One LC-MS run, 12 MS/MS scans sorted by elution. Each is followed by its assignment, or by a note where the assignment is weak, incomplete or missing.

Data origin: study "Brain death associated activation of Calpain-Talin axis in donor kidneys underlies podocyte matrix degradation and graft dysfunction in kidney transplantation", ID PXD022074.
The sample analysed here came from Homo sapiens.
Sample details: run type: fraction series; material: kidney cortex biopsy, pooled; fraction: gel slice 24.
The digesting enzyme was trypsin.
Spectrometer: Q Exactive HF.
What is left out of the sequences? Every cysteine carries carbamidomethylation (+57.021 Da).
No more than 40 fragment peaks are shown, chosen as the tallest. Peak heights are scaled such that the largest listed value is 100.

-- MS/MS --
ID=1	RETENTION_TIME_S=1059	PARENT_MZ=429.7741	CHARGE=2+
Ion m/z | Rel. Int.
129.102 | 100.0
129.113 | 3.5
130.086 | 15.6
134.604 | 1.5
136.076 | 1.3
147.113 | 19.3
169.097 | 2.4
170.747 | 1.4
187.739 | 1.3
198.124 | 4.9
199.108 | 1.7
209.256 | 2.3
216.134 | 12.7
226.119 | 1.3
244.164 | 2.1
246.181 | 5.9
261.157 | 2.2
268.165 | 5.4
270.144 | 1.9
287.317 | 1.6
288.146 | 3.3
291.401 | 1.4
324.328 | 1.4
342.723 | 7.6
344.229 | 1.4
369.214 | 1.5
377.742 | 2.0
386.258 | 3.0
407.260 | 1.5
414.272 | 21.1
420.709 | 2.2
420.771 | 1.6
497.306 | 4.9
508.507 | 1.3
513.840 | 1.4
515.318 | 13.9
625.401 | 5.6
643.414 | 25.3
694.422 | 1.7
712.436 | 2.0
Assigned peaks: 147.11 = y1, 246.18 = y2, 414.27 = y4, 515.32 = y5, 643.41 = y6, 386.26 = y7++, 216.13 = b2, 344.23 = b3, 712.44 = b7, 129.10 = y1-H2O, 130.09 = y1-NH3, 497.31 = y5-H2O, 625.40 = y6-H2O, 377.74 = y7-NH3++, 198.12 = b2-H2O, 199.11 = b2-NH3, 694.42 = b7-H2O, 420.77 = p-H2O++, 169.10 = internal-PA, 268.17 = internal-PAV, 270.14 = internal-TPA, 369.21 = internal-TPAV
Shortlist:
- SKKTPAVK	0.99
Explained intensity: 87%
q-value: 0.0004
Species: Homo sapiens

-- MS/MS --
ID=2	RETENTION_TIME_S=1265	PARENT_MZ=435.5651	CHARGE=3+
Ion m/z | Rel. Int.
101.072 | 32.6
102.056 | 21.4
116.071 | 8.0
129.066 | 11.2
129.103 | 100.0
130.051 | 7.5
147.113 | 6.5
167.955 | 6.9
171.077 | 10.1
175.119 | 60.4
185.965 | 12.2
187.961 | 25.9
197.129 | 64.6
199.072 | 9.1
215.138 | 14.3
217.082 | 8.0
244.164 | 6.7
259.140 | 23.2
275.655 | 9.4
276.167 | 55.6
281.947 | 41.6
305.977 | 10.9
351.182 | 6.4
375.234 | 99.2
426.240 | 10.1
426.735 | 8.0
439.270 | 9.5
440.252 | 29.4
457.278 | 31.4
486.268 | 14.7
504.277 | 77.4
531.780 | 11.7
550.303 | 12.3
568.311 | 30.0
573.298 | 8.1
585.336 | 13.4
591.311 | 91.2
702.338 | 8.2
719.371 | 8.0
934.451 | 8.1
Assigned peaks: 175.12 = y1, 276.17 = y2, 375.23 = y3, 504.28 = y4, 591.31 = y5, 719.37 = y6, 934.45 = y8, 531.78 = y9++, 259.14 = y2-NH3, 486.27 = y4-H2O, 573.30 = y5-H2O, 702.34 = y6-NH3, 351.18 = y6-H2O++, 440.25 = b4-H2O, 568.31 = b5-H2O, 102.06 = a1, 215.14 = a2, 199.07 = internal-SE-H2O, 217.08 = internal-SE, 457.28 = internal-IKSQ, 101.07 = imm Q
Shortlist:
- EIKSQQSEVTR	0.99
Explained intensity: 63%
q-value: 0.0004
Species: Homo sapiens

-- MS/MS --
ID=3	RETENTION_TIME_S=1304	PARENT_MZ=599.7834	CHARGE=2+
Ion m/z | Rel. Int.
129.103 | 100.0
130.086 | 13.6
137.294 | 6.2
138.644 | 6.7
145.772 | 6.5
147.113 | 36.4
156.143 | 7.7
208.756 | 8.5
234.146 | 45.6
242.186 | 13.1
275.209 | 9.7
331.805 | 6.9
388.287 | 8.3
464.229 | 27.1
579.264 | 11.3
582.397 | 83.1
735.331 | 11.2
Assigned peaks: 147.11 = y1, 234.15 = y2, 464.23 = y4, 579.26 = y5, 735.33 = b7, 129.10 = y1-H2O, 130.09 = y1-NH3
Shortlist:
- KGDGYVDTESK	0.90
Explained intensity: 61%
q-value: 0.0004
Species: Homo sapiens

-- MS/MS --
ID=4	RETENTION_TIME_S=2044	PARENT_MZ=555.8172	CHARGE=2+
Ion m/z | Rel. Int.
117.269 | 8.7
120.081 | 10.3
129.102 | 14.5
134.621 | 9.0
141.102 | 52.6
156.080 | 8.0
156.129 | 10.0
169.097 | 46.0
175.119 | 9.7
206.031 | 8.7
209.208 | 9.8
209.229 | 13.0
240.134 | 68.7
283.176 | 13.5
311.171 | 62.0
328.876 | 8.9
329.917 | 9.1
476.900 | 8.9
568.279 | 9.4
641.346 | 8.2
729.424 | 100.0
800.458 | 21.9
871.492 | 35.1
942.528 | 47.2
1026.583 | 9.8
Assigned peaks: 175.12 = y1, 729.42 = y7, 800.46 = y8, 871.49 = y9, 942.53 = y10, 169.10 = b2, 240.13 = b3, 311.17 = b4, 141.10 = a2, 283.18 = a4
Shortlist:
- APAAAPSSLAVR	0.90
Explained intensity: 76%
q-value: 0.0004
Species: Homo sapiens

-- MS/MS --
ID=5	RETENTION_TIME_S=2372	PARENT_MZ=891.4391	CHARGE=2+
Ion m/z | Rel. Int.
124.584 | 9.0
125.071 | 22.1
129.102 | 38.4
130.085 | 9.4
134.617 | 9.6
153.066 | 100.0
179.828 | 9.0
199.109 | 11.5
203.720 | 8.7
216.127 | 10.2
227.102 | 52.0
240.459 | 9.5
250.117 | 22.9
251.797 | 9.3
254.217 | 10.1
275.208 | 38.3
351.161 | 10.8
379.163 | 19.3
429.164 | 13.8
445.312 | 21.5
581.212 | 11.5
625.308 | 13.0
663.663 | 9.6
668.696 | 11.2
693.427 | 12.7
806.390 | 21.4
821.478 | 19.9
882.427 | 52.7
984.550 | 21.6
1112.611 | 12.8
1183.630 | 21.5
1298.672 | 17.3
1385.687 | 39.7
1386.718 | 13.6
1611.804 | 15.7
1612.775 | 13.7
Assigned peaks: 275.21 = y2, 445.31 = y4, 693.43 = y6, 821.48 = y7, 984.55 = y8, 1112.61 = y9, 1183.63 = y10, 1298.67 = y11, 1385.69 = y12, 1611.80 = y14, 806.39 = y14++, 129.10 = y1-H2O, 130.09 = y1-NH3, 153.07 = b2-H2O, 250.12 = b3-H2O, 379.16 = b4-H2O, 581.21 = b6-H2O, 882.43 = p-H2O++, 199.11 = internal-PE-CO, 227.10 = internal-PE, 429.16 = internal-PESD
Shortlist:
- [+42.0106]-AGPESDAQYQFTGIKK	0.99
Explained intensity: 77%
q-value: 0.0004
Species: Homo sapiens

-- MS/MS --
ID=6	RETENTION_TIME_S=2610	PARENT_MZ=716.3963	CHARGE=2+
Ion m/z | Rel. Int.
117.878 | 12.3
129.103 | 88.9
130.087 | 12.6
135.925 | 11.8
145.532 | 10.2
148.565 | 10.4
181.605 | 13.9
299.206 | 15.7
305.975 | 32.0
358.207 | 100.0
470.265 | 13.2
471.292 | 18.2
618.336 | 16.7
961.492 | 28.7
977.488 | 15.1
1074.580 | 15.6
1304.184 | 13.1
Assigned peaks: 358.21 = y3, 471.29 = y4, 977.49 = y8, 961.49 = b9, 1074.58 = b10, 129.10 = y1-H2O, 130.09 = y1-NH3
Shortlist:
- LGGVKYDIDLPNK	0.90
Explained intensity: 65%
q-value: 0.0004
Species: Homo sapiens

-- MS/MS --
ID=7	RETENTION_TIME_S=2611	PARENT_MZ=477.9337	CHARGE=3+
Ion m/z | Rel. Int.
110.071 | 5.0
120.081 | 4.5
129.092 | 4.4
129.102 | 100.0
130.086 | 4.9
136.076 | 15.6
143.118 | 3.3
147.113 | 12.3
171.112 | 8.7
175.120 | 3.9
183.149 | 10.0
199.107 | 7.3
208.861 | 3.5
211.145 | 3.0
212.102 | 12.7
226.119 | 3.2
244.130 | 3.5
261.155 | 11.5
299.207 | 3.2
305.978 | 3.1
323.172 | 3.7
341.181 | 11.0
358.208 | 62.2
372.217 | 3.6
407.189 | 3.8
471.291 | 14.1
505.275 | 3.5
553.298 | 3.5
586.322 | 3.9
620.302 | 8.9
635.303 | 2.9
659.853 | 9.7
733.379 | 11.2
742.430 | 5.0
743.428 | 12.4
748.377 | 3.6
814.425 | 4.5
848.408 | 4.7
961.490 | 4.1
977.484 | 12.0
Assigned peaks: 147.11 = y1, 261.16 = y2, 358.21 = y3, 471.29 = y4, 586.32 = y5, 814.43 = y7, 977.48 = y8, 553.30 = y9++, 659.85 = y12++, 171.11 = b2, 733.38 = b7, 961.49 = b9, 129.10 = y1-H2O, 130.09 = y1-NH3, 244.13 = y2-NH3, 341.18 = y3-NH3, 143.12 = a2, 183.15 = internal-LP-CO, 211.15 = internal-LP, 212.10 = internal-PN, 407.19 = internal-KYD, 136.08 = imm Y
Shortlist:
- LGGVKYDIDLPNK	0.99
Explained intensity: 79%
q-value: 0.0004
Species: Homo sapiens

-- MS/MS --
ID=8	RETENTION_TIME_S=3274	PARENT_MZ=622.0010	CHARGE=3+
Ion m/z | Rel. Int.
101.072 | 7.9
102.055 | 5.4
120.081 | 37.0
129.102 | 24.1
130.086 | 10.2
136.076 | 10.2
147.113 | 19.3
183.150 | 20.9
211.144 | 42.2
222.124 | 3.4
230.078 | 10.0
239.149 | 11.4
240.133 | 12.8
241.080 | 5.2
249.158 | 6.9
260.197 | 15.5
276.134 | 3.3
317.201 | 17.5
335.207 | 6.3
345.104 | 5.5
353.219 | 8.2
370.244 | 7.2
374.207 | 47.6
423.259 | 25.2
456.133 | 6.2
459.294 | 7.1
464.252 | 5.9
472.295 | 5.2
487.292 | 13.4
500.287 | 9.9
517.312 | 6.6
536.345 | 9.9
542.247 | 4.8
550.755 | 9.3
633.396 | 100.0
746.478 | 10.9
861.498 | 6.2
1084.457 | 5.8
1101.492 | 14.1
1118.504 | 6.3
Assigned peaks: 147.11 = y1, 260.20 = y2, 423.26 = y3, 536.35 = y4, 633.40 = y5, 317.20 = y5++, 746.48 = y6, 861.50 = y7, 370.24 = b3, 517.31 = b4, 1118.50 = b9, 129.10 = y1-H2O, 130.09 = y1-NH3, 239.15 = b2-H2O, 240.13 = b2-NH3, 120.08 = b2-H2O++, 353.22 = b3-NH3, 500.29 = b4-NH3, 1101.49 = b9-NH3, 550.76 = b9-H2O++, 101.07 = a1, 183.15 = internal-IP-CO, 211.14 = internal-IP, 230.08 = internal-DN, 276.13 = internal-FQ, 345.10 = internal-DND, 374.21 = internal-PLY, 487.29 = internal-IPLY, 102.06 = imm E, 136.08 = imm Y
Shortlist:
- QKLFQEDNDIPLYLK	0.99
Explained intensity: 90%
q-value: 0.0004
Species: Homo sapiens

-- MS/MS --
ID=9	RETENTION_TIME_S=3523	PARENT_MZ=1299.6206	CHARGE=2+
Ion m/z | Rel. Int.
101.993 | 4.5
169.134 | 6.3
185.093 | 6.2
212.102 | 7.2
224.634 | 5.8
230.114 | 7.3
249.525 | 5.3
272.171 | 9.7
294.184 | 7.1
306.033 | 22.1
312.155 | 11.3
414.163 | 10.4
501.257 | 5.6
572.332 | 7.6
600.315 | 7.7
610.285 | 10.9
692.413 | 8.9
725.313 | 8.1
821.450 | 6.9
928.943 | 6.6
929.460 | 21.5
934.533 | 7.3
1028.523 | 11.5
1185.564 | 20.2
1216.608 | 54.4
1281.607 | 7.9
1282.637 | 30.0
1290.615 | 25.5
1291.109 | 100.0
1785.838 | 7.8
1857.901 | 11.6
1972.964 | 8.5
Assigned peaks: 294.18 = y2, 692.41 = y5, 821.45 = y6, 934.53 = y7, 1785.84 = y14, 928.94 = y15++, 230.11 = b2, 212.10 = b2-H2O, 414.16 = b5-NH3, 610.29 = b7-NH3, 725.31 = b8-NH3, 1290.62 = p-H2O++, 1291.11 = p-NH3++, 312.16 = internal-PVD
Shortlist:
- QTSGGPVDASSEYQQELERELFK	0.90
Explained intensity: 48%
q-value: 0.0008
Species: Homo sapiens

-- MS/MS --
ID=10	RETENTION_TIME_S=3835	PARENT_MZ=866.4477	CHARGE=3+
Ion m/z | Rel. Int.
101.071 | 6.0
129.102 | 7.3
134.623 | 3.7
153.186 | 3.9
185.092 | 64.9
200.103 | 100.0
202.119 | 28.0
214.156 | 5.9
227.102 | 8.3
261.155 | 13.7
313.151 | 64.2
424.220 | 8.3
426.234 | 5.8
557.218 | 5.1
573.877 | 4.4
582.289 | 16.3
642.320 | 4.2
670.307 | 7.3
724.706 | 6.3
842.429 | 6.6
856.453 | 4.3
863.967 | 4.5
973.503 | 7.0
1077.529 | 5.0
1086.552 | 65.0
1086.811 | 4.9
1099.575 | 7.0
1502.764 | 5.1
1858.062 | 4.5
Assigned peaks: 261.16 = y2, 424.22 = y3, 582.29 = y5, 1099.58 = y9, 973.50 = y16++, 1086.55 = y18++, 185.09 = b2, 313.15 = b3, 426.23 = b4, 129.10 = y1-H2O, 863.97 = y14-NH3++, 1077.53 = b10-H2O, 200.10 = internal-AQ, 227.10 = internal-PE, 557.22 = internal-PESDQ, 670.31 = internal-PESDQI, 101.07 = imm Q
Shortlist:
- [+42.0106]-AAQIPESDQIKQFKEFLGTYNK	0.90
Explained intensity: 83%
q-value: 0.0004
Species: Homo sapiens

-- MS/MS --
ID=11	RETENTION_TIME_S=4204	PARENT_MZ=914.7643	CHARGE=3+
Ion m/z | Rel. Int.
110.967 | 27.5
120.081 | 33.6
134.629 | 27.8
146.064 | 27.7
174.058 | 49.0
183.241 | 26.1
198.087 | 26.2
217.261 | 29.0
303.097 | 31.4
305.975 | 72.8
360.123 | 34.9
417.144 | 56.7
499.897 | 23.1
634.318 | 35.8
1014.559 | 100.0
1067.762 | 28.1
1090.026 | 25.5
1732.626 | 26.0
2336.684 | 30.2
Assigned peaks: 634.32 = y5, 1014.56 = y9, 1090.03 = y22++, 174.06 = b1, 303.10 = b2, 360.12 = b3, 417.14 = b4, 146.06 = a1, 120.08 = imm F
Shortlist:
- [+42.0106]-MEGGFGSDFGGSGSGKLDPGLIMEQVK	0.90
Explained intensity: 55%
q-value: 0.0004
Species: Homo sapiens

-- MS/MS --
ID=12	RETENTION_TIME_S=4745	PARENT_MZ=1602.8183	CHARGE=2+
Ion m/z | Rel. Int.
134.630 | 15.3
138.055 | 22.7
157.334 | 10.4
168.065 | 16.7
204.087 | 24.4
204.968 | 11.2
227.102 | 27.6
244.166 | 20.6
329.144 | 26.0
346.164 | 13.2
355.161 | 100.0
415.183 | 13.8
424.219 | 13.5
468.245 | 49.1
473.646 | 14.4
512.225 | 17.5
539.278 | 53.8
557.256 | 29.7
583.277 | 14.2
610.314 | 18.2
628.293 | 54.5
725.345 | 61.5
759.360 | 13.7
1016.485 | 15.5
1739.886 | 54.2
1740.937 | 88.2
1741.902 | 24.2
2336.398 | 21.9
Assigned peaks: 244.17 = y2, 415.18 = b4, 557.26 = b6, 628.29 = b7, 725.35 = b8, 355.16 = internal-PEQ, 468.25 = internal-PEQI, 539.28 = internal-PEQIA, 610.31 = internal-PEQIAA
Shortlist:
- ADEVAAAPEQIAADIPEVVVSLAWDESLAPK	0.60